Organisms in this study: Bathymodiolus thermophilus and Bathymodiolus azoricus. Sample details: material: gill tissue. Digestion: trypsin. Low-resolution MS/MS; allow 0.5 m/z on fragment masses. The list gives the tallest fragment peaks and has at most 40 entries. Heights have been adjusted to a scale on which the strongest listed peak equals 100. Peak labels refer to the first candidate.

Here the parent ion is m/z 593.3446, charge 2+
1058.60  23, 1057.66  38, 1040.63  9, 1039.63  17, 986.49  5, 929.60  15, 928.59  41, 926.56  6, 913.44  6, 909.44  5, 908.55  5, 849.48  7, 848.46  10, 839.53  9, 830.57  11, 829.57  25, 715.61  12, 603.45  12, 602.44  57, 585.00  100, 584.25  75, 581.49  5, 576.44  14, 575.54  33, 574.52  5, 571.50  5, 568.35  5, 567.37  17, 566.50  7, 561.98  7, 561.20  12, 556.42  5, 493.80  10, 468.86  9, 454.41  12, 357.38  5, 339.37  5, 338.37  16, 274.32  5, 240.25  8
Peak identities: y6+ (602.44), y7+ +I (715.61), y8+ +N (829.57), y9+ +V (928.59), y10+ +E (1057.66), b3+ +KEV (357.38), b8+ (839.53), b9+ +S (926.56), b10+ +L (1039.63), b2-H2O+ (240.25), b4-NH3+ (454.41), b5-H2O+ (566.50), b5-NH3+ (567.37), b9-H2O+ (908.55), b9-NH3+ (909.44), a5+ (556.42), prec-H2O++ (584.25), b5-NH3+ M+1 (568.35), y6+ M+1 (603.45), y8+ M+1 (830.57), y9+ M+1 (929.60), y10+ M+1 (1058.60)
Possible peptides: {"KEVNIPASSLK": "99%"}
PTMs: none
Chemical formula: C52H92N14O17
Intensity explained: 61%
Observed mass: 1184.675 Da